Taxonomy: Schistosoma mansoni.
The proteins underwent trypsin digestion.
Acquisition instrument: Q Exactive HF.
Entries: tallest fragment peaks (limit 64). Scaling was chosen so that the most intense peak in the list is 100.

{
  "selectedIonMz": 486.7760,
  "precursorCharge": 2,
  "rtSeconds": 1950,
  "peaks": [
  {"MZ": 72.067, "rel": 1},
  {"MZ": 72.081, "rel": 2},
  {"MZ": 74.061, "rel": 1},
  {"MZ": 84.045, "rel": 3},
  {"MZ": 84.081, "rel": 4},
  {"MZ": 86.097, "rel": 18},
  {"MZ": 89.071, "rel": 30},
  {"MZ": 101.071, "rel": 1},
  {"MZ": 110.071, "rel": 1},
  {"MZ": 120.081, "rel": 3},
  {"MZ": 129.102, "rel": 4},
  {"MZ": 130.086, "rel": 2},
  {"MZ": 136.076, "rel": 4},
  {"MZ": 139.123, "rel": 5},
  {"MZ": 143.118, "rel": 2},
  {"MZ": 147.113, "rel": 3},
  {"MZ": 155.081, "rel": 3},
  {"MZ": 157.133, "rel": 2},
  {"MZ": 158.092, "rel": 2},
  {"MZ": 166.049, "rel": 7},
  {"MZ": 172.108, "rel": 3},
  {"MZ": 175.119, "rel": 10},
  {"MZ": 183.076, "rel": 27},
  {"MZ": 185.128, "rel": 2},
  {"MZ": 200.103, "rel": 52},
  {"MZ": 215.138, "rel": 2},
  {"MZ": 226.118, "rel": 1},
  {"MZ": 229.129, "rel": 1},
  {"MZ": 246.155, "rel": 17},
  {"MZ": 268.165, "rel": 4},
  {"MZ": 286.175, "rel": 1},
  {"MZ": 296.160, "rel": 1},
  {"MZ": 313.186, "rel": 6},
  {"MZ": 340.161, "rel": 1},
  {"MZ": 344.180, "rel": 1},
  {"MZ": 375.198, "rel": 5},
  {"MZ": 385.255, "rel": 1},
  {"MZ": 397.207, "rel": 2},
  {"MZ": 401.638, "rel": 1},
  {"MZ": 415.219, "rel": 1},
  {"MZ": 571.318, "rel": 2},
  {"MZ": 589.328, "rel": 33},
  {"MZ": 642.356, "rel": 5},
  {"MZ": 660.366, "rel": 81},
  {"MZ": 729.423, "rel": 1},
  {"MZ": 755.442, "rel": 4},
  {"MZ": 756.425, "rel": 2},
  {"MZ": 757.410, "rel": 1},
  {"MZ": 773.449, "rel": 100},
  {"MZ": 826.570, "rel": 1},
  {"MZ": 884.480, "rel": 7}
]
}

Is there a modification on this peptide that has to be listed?
None.

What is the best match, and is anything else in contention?
AQIATLEAR [secure, 99%]

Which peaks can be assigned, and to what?
175.119 = y1; 246.155 = y2; 375.198 = y3; 589.328 = y5; 660.366 = y6; 773.449 = y7; 200.103 = b2; 313.186 = b3; 158.092 = y1-NH3; 229.129 = y2-NH3; 571.318 = y5-H2O; 642.356 = y6-H2O; 755.442 = y7-H2O; 756.425 = y7-NH3; 884.480 = y8-NH3; 183.076 = b2-NH3; 296.160 = b3-NH3; 172.108 = a2; 157.133 = int IA-CO; 185.128 = int IA; 215.138 = int TL; 268.165 = int IAT-H2O; 286.175 = int IAT; 344.180 = int TLE; 415.219 = int ATLE; 74.061 = Imm-T; 84.045 = Imm-E-H2O; 86.097 = Imm-L/I; 101.071 = Imm-Q

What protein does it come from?
Paramyosin (A0A3Q0KFC9), residues 1819 to 1827; number of other genes with the same peptide: 1.